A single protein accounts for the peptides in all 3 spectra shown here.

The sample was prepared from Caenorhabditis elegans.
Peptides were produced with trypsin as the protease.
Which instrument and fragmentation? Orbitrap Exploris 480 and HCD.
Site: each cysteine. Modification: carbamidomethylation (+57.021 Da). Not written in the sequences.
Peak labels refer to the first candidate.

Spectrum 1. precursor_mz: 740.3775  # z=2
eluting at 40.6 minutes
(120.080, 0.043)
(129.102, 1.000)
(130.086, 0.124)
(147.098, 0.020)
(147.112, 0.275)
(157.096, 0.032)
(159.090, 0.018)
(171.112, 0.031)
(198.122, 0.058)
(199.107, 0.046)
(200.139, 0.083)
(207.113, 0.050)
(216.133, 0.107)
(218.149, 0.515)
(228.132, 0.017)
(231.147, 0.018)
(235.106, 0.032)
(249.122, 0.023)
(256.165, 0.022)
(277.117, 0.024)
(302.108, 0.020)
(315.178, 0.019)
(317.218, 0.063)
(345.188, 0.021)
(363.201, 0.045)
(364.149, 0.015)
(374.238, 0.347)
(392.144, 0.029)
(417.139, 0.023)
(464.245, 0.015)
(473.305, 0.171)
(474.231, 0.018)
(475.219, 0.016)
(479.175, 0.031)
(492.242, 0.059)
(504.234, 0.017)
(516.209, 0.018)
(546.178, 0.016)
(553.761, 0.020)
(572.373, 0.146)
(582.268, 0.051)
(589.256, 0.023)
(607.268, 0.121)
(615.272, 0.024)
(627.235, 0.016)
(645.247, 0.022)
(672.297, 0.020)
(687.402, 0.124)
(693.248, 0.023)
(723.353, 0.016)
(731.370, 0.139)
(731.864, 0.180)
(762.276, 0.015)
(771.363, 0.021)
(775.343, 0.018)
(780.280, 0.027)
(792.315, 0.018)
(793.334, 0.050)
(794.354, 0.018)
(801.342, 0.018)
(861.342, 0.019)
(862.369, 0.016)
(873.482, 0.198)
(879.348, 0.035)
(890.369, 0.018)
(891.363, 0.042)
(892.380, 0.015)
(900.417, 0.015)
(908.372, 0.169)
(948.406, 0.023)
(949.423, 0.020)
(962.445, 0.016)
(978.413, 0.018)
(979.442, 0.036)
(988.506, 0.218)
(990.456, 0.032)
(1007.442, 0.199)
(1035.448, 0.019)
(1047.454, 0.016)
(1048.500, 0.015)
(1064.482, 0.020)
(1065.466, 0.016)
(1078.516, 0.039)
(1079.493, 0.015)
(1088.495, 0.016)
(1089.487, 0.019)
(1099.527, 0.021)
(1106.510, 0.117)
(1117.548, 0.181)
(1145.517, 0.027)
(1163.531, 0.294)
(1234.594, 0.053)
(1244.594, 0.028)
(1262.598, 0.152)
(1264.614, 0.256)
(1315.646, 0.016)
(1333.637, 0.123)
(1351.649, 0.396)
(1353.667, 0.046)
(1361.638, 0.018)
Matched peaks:
- 147.112: y1
- 218.149: y2
- 317.218: y3
- 374.238: y4
- 473.305: y5
- 572.373: y6
- 687.402: y7
- 873.482: y8
- 988.506: y9
- 1117.548: y10
- 1264.614: y11
- 1351.649: y12
- 216.133: b2
- 363.201: b3
- 492.242: b4
- 607.268: b5
- 908.372: b7
- 1007.442: b8
- 1106.510: b9
- 553.761: b9^2+
- 1163.531: b10
- 582.268: b10^2+
- 1262.598: b11
- 1333.637: b12
- 129.102: y1-H2O
- 130.086: y1-NH3
- 200.139: y2-H2O
- 1099.527: y10-H2O
- 198.122: b2-H2O
- 199.107: b2-NH3
- 345.188: b3-H2O
- 474.231: b4-H2O
- 475.219: b4-NH3
- 589.256: b5-H2O
- 775.343: b6-H2O
- 890.369: b7-H2O
- 1088.495: b9-H2O
- 1089.487: b9-NH3
- 1145.517: b10-H2O
- 1244.594: b11-H2O
- 464.245: a4
- 979.442: a8
- 1078.516: a9
- 731.370: p-H2O^2+
- 731.864: p-NH3^2+
- 157.096: internal-VG
- 171.112: internal-VA
- 207.113: internal-SF-CO
- 228.132: internal-GVA
- 235.106: internal-SF
- 249.122: internal-FE-CO
- 256.165: internal-VVG
- 277.117: internal-FE
- 364.149: internal-SFE
- 392.144: internal-FED
- 417.139: internal-DWD
- 479.175: internal-SFED
- 516.209: internal-DWDV
- 546.178: internal-EDWD
- 120.080: imm(F)
- 159.090: imm(W)
Proposed peptide: KSFEDWDVVGVAK [near certain, 99%]

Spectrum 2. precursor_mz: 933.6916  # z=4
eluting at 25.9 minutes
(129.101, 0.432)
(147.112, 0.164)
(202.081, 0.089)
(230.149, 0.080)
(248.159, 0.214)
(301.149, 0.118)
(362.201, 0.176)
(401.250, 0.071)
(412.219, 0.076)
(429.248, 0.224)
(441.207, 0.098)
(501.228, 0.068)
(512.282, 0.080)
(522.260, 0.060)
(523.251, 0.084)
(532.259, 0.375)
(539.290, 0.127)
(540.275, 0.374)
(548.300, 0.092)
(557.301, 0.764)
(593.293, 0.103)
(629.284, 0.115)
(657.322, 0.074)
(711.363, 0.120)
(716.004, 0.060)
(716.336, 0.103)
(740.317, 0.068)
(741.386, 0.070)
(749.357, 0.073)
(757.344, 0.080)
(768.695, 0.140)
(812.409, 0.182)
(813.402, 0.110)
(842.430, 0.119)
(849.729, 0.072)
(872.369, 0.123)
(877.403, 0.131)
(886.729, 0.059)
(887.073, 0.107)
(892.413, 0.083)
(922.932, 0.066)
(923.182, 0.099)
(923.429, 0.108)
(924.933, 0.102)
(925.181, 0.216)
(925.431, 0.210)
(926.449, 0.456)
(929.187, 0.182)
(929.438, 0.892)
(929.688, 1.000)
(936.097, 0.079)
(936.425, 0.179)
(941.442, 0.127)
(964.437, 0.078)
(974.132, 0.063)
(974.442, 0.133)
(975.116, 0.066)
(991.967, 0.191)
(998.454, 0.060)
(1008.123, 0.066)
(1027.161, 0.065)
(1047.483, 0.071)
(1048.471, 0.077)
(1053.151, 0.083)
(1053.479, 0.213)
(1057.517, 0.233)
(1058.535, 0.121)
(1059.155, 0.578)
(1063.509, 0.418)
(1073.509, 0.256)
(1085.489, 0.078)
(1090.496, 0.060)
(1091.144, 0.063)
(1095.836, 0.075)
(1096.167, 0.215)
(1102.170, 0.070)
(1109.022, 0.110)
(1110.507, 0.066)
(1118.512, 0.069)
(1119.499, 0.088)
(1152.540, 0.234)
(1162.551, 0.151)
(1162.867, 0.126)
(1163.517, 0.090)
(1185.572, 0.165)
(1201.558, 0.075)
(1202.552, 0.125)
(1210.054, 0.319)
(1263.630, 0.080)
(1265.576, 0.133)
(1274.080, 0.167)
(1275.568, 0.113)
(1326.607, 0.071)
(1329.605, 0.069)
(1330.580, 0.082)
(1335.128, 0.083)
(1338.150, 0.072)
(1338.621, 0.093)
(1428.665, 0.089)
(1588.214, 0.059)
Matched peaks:
- 147.112: y1
- 248.159: y2
- 362.201: y3
- 548.300: y5
- 711.363: y6
- 812.409: y7
- 926.449: y8
- 1063.509: y9
- 532.259: y9^2+
- 1263.630: y11
- 877.403: y15^2+
- 941.442: y16^2+
- 991.967: y17^2+
- 1073.509: y18^2+
- 716.004: y18^3+
- 1109.022: y19^2+
- 1152.540: y20^2+
- 768.695: y20^3+
- 1210.054: y21^2+
- 1274.080: y22^2+
- 849.729: y22^3+
- 892.413: y23^3+
- 1588.214: y28^2+
- 1059.155: y28^3+
- 429.248: b4
- 557.301: b5
- 741.386: b7
- 842.430: b8
- 1057.517: b10
- 1185.572: b11
- 593.293: b11^2+
- 657.322: b12^2+
- 1428.665: b13
- 1335.128: b24^2+
- 936.097: b25^3+
- 1091.144: b29^3+
- 129.101: y1-H2O
- 230.149: y2-H2O
- 523.251: y9-H2O^2+
- 1265.576: y22-NH3^2+
- 1329.605: y23-NH3^2+
- 412.219: b4-NH3
- 539.290: b5-H2O
- 540.275: b5-NH3
- 749.357: b14-H2O^2+
- 1110.507: b20-NH3^2+
- 1326.607: b24-NH3^2+
- 401.250: a4
- 929.187: p-H2O^4+
- 929.438: p-NH3^4+
- 202.081: internal-SN
- 301.149: internal-SNV
- 501.228: internal-PSTSQ
- 629.284: internal-PSTSQQ
- 716.336: y18^3+ isotope
- 929.688: p-NH3^4+ isotope
- 936.425: b25^3+ isotope
Proposed peptide: KSNVQPSTSQQQDSAYTKEEMTTVHNTYSVNTK [near certain, 99%]

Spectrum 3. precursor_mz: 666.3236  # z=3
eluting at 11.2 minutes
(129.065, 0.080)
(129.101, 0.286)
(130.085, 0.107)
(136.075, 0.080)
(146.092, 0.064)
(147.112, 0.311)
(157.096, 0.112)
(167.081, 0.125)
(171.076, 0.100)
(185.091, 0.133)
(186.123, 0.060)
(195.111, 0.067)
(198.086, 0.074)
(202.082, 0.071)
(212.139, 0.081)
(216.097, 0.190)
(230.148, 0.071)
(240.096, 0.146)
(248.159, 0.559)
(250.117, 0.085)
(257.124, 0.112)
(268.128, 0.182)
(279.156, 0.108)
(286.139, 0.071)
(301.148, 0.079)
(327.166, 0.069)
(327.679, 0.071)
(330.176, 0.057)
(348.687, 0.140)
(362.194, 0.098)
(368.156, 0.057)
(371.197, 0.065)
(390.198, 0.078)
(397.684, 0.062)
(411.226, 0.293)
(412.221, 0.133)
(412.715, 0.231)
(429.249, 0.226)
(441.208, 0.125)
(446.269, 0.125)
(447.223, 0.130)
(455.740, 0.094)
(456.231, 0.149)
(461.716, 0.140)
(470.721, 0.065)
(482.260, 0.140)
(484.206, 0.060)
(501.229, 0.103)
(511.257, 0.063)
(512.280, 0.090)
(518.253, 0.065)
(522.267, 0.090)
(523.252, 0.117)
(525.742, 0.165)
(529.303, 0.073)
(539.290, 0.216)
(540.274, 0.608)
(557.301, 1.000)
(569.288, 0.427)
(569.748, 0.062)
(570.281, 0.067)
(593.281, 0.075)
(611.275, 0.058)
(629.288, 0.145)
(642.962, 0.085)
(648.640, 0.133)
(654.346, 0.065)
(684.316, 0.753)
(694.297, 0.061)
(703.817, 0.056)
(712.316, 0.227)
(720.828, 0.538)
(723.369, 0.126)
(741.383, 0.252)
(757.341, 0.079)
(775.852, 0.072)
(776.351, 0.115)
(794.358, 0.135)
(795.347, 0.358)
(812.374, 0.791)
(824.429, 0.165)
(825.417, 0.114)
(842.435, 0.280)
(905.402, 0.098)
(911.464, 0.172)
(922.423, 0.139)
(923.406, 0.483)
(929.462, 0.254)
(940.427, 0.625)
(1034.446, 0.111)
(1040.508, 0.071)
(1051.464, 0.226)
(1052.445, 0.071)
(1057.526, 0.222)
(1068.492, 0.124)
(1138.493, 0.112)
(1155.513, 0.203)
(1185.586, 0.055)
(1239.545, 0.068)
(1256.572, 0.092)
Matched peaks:
- 147.112: y1
- 248.159: y2
- 411.226: y3
- 482.260: y4
- 569.288: y5
- 684.316: y6
- 812.374: y7
- 940.427: y8
- 470.721: y8^2+
- 1068.492: y9
- 1155.513: y10
- 1256.572: y11
- 720.828: y13^2+
- 330.176: b3
- 429.249: b4
- 557.301: b5
- 279.156: b5^2+
- 654.346: b6
- 327.679: b6^2+
- 741.383: b7
- 371.197: b7^2+
- 842.435: b8
- 929.462: b9
- 1057.526: b10
- 1185.586: b11
- 129.101: y1-H2O
- 130.085: y1-NH3
- 230.148: y2-H2O
- 794.358: y7-H2O
- 795.347: y7-NH3
- 397.684: y7-H2O^2+
- 922.423: y8-H2O
- 923.406: y8-NH3
- 461.716: y8-H2O^2+
- 1051.464: y9-NH3
- 525.742: y9-H2O^2+
- 1138.493: y10-NH3
- 569.748: y10-NH3^2+
- 1239.545: y11-NH3
- 712.316: y13-NH3^2+
- 775.852: y14-H2O^2+
- 776.351: y14-NH3^2+
- 412.221: b4-NH3
- 539.290: b5-H2O
- 540.274: b5-NH3
- 723.369: b7-H2O
- 362.194: b7-H2O^2+
- 824.429: b8-H2O
- 825.417: b8-NH3
- 412.715: b8-H2O^2+
- 911.464: b9-H2O
- 456.231: b9-H2O^2+
- 1040.508: b10-NH3
- 529.303: a5
- 157.096: internal-PS-CO
- 167.081: internal-PS-H2O
- 185.091: internal-PS
- 198.086: internal-SQ-H2O
- 202.082: internal-SN
- 216.097: internal-SQ
- 257.124: internal-QQ
- 268.128: internal-PST-H2O
- 286.139: internal-PST
- 301.148: internal-SNV
- 501.229: internal-PSTSQ
- 629.288: internal-PSTSQQ
- 136.075: imm(Y)
Proposed peptide: KSNVQPSTSQQQDSAYTK [near certain, 99%]

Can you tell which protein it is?
Guanyl-specific ribonuclease pgl-1 (pgl-1, Q9TZQ3).

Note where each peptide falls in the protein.
KSFEDWDVVGVAK (324-336), KSNVQPSTSQQQDSAYTK (458-475), KSNVQPSTSQQQDSAYTKEEMTTVHNTYSVNTK (458-490).

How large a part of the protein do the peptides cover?
Together they cover 46 out of 730 residues (6%).